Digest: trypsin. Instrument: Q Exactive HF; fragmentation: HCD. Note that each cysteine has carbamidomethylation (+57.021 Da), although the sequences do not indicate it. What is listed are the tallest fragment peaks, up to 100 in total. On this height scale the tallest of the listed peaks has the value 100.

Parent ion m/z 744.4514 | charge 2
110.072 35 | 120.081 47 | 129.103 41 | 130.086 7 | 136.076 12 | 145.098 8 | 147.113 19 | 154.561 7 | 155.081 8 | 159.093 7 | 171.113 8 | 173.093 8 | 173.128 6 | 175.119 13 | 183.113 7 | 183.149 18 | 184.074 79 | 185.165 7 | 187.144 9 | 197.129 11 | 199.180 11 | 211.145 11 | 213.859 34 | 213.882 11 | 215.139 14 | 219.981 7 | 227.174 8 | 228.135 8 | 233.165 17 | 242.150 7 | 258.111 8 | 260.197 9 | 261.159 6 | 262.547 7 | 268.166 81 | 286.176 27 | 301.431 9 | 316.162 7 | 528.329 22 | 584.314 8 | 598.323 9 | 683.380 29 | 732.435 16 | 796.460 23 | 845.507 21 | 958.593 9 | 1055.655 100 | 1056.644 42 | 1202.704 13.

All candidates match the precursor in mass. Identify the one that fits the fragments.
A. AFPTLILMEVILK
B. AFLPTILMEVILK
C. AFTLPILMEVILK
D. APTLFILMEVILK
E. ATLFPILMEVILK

Best fit: E
Matched b and y ions stand at 6 for A, 5 for B, 7 for C, 5 for D and 10 for E.

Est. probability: 0.99
What each peak is:
  120.081 immonium F
  129.103 y1-H2O
  130.086 y1-NH3
  145.098 a2
  147.113 y1
  155.081 b2-H2O
  173.093 b2
  183.149 PI-CO internal
  187.144 TL-CO internal
  197.129 TL-H2O internal
  199.180 IL-CO internal
  211.145 PI internal
  215.139 TL internal
  227.174 IL internal
  233.165 LF-CO internal
  260.197 y2
  261.159 LF internal
  268.166 b3-H2O
  286.176 b3
  528.329 y9^2
  584.314 PILME internal
  683.380 PILMEV internal
  732.435 y6
  845.507 y7
  958.593 y8
  1055.655 y9
  1202.704 y10